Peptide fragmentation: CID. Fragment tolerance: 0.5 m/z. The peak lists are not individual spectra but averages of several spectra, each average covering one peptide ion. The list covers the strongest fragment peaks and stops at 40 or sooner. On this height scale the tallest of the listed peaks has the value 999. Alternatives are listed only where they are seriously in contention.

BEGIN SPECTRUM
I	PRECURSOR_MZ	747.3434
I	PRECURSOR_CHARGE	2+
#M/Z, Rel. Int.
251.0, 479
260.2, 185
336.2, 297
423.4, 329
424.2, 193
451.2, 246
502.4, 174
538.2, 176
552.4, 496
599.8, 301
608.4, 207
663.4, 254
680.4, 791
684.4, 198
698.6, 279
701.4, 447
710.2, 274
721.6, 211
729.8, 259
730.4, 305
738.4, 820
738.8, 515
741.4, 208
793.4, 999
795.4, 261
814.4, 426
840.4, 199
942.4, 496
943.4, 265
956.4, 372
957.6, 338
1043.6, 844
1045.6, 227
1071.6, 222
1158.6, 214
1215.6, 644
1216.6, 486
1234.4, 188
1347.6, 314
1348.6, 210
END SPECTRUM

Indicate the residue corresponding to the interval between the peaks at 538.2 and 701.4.
A difference of 163.2 is observed; it matches tyrosine (Y), residue mass 163.1.

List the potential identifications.
DYGDSYLQEYLK [99%]

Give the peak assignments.
| m/z | ion |
|---|---|
| 251.0 | a2 |
| 260.2 | y2 |
| 336.2 | b3 |
| 423.4 | y3 |
| 451.2 | b4 |
| 538.2 | b5 |
| 552.4 | y4 |
| 608.4 | y10²⁺ |
| 663.4 | y5-NH3 |
| 680.4 | y5 |
| 701.4 | b6 |
| 738.4 | p-H2O²⁺ |
| 793.4 | y6 |
| 814.4 | b7 |
| 942.4 | b8 |
| 943.4 | b8+i |
| 956.4 | y7 |
| 1043.6 | y8 |
| 1071.6 | b9 |
| 1158.6 | y9 |
| 1215.6 | y10 |
| 1216.6 | y10+i |
| 1234.4 | b10 |
| 1347.6 | b11 |
| 1348.6 | b11+i |

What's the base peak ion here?
mz=793.4; ion=y6; description=the last 6 residues (LQEYLK), charge 1+

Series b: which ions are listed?
b3, b4, b5, b6, b7, b8, b9, b10 and b11.

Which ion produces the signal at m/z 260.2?
The peak at m/z 260.2 belongs to y2, i.e. the last 2 residues (LK), charge 1+.

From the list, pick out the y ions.
y2, y3, y4, y5, y6, y7, y8, y9 and y10.